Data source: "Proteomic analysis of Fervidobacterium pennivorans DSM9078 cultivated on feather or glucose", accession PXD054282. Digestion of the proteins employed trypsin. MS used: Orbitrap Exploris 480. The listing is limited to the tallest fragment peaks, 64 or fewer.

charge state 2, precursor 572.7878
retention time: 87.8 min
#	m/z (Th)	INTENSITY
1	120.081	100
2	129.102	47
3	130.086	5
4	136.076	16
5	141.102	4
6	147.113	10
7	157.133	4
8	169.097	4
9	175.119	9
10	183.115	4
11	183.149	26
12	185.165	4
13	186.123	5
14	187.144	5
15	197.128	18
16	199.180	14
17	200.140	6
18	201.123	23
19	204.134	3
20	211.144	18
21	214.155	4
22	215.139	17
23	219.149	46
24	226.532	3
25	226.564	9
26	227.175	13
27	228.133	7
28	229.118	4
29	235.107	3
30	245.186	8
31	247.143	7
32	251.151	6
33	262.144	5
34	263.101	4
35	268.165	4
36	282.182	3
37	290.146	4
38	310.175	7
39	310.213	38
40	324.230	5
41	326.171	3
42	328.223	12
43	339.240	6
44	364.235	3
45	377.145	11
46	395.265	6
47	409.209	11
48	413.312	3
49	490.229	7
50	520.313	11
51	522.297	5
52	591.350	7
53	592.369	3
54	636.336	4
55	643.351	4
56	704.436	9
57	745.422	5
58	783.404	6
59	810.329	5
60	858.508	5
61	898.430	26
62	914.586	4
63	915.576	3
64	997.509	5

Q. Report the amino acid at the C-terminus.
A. Lysine (K)

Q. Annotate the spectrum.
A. imm F = 120.081 | y1-H2O = 129.102 | y1-NH3 = 130.086 | y1 = 147.113 | a2 = 219.149 | b2 = 247.143 | y2 = 262.144 | int(DFN) = 377.145 | y3 = 409.209 | int(DFNL) = 490.229 | y4 = 522.297 | y5 = 636.336 | y6 = 783.404 | y7 = 898.430 | y8 = 997.509

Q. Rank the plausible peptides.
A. FVDFNLFDK (prob. 0.99)
Likely also present: DLPIIAPIKY, 2+, precursor 571.84. Ions: b2 = 229.118 | y2 = 310.175 | b3 = 326.171 | y4 = 520.313 | y5 = 591.350 | y6 = 704.436